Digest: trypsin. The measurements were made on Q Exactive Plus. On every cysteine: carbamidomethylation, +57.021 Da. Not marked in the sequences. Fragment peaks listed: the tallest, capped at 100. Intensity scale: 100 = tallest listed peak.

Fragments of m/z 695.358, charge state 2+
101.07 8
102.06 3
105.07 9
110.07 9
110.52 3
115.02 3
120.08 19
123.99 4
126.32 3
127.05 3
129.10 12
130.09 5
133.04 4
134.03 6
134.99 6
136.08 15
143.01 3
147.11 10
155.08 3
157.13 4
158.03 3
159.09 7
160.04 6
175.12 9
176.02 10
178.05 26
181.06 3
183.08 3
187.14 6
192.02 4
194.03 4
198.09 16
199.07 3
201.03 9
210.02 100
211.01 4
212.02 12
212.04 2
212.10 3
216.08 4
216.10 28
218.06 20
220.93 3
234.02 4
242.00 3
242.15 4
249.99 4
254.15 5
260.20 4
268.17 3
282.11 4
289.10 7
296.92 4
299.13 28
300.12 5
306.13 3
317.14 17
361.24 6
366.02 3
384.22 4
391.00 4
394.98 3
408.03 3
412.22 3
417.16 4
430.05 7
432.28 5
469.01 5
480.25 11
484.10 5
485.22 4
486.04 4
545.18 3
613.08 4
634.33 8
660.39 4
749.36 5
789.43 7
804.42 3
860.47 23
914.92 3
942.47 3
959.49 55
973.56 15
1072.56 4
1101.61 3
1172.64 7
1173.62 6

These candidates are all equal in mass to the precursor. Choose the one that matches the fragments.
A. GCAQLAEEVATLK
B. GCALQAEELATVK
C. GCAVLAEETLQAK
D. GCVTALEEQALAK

The peptide is GCAQLAEEVATLK (A).

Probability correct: 99%
Peak identities: 101.07: imm(Q) | 102.06: imm(E) | 129.10: y1-H2O+ | 130.09: y1-NH3+ | 133.04: imm(C(cam)) | 147.11: y1+ | 218.06: b2+ | 260.20: y2+ | 289.10: b3+ | 361.24: y3+ | 417.16: b4+ | 432.28: y4+ | 660.39: y6+ | 789.43: y7+ | 860.47: y8+ | 973.56: y9+ | 1101.61: y10+ | 1172.64: y11+